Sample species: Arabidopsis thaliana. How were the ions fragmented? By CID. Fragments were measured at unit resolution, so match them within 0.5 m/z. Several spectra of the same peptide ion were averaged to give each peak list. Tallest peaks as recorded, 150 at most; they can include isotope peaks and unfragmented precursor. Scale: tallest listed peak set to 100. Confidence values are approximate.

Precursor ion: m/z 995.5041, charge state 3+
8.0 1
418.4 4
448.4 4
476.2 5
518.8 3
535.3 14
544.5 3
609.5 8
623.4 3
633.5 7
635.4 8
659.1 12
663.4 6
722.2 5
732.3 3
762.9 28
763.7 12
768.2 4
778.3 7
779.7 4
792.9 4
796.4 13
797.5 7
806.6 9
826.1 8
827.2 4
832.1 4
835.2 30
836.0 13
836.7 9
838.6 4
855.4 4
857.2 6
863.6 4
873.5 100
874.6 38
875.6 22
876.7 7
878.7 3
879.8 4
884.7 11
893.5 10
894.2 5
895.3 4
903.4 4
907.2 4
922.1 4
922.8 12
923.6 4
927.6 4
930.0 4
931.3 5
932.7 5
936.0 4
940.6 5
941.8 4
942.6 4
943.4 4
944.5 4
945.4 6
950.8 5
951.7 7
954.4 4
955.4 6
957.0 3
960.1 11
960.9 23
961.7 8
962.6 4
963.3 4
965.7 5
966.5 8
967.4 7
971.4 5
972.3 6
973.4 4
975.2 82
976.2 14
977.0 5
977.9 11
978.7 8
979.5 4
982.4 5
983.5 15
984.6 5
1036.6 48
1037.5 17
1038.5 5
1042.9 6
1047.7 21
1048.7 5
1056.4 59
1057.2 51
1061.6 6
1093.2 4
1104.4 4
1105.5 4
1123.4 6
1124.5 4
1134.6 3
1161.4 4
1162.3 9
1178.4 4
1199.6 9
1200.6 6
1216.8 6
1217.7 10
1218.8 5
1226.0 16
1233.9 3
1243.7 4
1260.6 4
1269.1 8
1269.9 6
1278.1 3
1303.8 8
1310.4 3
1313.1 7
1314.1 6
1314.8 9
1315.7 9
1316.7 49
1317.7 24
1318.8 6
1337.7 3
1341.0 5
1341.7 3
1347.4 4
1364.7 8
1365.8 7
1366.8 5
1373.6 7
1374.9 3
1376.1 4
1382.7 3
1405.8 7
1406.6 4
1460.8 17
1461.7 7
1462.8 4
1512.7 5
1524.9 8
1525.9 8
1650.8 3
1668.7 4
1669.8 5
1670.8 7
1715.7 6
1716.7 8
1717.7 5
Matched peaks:
- b1, 418.4
- y4, 448.4
- y5, 535.3
- b3, 633.5
- b9++, 659.1
- y6, 663.4
- y13++, 762.9
- y14++, 806.6
- y15++, 835.2
- y8-H2O, 855.4
- y8, 873.5
- y8 M+1, 874.6
- y16++ or b14-H2O++, 884.7
- b14++, 893.5
- b15++, 975.2
- y9, 1036.6
- y9 M+1, 1037.5
- b16-H2O++, 1047.7
- b16++, 1056.4
- y10, 1199.6
- y10 M+1, 1200.6
- b8, 1217.7
- b8 M+1, 1218.8
- b19++, 1226.0
- b20++, 1269.1
- b21-H2O++, 1303.8
- y11, 1314.8
- b9, 1316.7
- b9 M+1, 1317.7
- b11, 1460.8
- b11 M+1, 1461.7
- y13, 1524.9
- y13 M+1, 1525.9
- y15, 1668.7
- y15 M+1, 1669.8
Best candidate: (+304.21)-LSQEINPMVGSPLDYYPLQSSGER, probability 0.99
Mods: an iTRAQ 8-plex tag on the N-terminus
Elemental formula: C124[13C]7H206N33[15N]O43S
Calculated monoisotopic mass: 2983.4904 Da
Species: Arabidopsis thaliana
Stretches of unproven order: S2-Q3, E4-M8, P12-L13, P17-L18, S21-R24